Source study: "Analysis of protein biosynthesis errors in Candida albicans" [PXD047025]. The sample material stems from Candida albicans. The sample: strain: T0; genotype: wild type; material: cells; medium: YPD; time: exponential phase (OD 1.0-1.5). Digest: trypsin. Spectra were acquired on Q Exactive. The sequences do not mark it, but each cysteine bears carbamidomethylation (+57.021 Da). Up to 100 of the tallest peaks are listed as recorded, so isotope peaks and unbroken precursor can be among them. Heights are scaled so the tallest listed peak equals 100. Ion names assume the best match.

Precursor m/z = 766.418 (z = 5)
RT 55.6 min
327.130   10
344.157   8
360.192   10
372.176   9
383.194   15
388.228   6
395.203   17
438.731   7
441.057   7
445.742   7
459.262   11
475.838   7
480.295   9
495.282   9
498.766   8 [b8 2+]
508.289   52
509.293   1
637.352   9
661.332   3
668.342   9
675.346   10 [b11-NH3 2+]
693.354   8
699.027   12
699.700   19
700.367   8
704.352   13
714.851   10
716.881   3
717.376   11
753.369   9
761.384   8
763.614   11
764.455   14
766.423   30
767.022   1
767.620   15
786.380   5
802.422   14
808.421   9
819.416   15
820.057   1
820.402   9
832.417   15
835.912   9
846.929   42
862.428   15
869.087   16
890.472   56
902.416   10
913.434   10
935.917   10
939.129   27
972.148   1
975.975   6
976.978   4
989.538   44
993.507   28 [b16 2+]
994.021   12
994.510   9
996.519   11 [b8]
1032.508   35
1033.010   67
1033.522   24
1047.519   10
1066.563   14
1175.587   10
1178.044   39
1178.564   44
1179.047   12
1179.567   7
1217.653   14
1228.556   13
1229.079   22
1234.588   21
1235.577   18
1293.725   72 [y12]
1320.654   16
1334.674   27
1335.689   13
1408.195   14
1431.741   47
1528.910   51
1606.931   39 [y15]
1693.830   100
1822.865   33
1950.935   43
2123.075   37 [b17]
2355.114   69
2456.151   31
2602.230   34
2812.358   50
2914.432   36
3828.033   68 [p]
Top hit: KIQHDLNFLQEKYVNDHVISIPVSPTRNPALNK
Estimated confidence: 60%
Alternatives: other (40%)
Precursor neutral mass: 3827.054 Da